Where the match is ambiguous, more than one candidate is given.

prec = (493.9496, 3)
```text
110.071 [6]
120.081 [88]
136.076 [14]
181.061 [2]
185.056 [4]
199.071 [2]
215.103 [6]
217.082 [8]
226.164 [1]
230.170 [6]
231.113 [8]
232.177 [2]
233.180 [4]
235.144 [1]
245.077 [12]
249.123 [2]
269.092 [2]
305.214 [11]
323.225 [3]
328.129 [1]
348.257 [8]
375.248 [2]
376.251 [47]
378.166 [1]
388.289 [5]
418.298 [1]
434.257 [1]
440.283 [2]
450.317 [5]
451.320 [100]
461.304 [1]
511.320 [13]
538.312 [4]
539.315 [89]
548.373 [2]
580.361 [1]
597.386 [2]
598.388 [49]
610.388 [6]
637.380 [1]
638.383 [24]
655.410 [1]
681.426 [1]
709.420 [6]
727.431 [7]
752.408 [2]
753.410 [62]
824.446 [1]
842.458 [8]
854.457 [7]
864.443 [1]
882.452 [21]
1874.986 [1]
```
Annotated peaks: 451.32 = y1 | 226.16 = y1^2 | 598.39 = y2 | 727.43 = y3 | 842.46 = y4 | 376.25 = b1 | 539.32 = b2 | 638.38 = b3 | 753.41 = b4 | 882.45 = b5 | 709.42 = y3-18 | 824.45 = y4-18 | 864.44 = b5-18 | 348.26 = a1 | 511.32 = a2 | 610.39 = a3 | 854.46 = a5 | 215.10 = int VD | 217.08 = int DE-28 | 245.08 = int DE | 378.17 = int YVD | 120.08 = imm. F | 136.08 = imm. Y | 305.21 = intact tag
First choice: (tmtpro)-AYVDEFK(tmtpro)
Est. probability: 0.99
Theoretical neutral mass: 1478.8266 Da | Share of listed intensity explained: 89% | Bonds covered: 6 of 6 | From protein: Aminopeptidase B (Rnpep, O09175) | Residues: 440-446 | Species: Rattus norvegicus | Observed mass: 1478.827 Da | Stretches of unproven order: none

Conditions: The biological material was derived from Rattus norvegicus. Recorded for this sample: material: hippocampus; time: aged (70 weeks old at start); tmt mix: ethanol gavage and water gavage rats; fraction: 1. Digestion was done with trypsin. The spectra were recorded on Q Exactive HF.